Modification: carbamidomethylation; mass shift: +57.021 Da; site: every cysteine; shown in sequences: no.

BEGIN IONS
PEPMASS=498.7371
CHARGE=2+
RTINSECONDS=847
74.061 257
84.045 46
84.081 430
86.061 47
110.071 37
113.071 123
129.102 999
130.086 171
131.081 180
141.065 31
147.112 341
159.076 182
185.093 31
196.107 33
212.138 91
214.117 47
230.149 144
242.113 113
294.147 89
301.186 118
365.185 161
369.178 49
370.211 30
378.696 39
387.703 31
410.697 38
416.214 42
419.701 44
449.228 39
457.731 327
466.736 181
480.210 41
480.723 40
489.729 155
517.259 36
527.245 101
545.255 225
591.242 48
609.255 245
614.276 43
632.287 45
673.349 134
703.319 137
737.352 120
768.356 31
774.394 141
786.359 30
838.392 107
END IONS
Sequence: GTTKEDAM(ox)K
Probability correct: 0.99
Alternatives: none found
Modified residues: oxidation on M8; Elemental formula: C39H69N11O17S; Monoisotopic mass: 995.4594 Da; Precursor mass error: +0.3 ppm; Matched intensity: 84%; Cleavages seen: 7 of 8; Stretches of unproven order: G1-T2
Fragment assignments: 74.06 = imm. T | 84.05 = imm. E-18 | 84.08 = imm. K-17 | 129.10 = y1-18 | 130.09 = y1-17 | 131.08 = a2 | 141.07 = b2-18 | 147.11 = y1 | 159.08 = b2 | 230.15 = y2-64 | 242.11 = b3-18 | 294.15 = y2 | 301.19 = y3-64 | 365.19 = y3 | 369.18 = y6^2+ | 370.21 = b4-18 | 387.70 = y7-64^2+ | 410.70 = y7-18^2+ | 416.21 = y4-64 | 419.70 = y7^2+ | 466.74 = prec-64^2+ | 480.21 = y4 | 489.73 = prec-18^2+ | 517.26 = b5 | 545.26 = y5-64 | 591.24 = y5-18 | 609.26 = y5 | 614.28 = b6-18 | 632.29 = b6 | 673.35 = y6-64 | 703.32 = b7 | 737.35 = y6 | 774.39 = y7-64 | 786.36 = b8-64 | 838.39 = y7

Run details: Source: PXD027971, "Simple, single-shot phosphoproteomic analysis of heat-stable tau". The study's record names Macaca mulatta and Rattus norvegicus. Sample conditions: material: dorsolateral prefrontal cortex; time: 19.5 years of age; age group: aged, low tau phosphorylation; extract: heat-stable fraction, total lysate (unenriched). The peptides come from proteins digested with trypsin. Recorded on Q Exactive.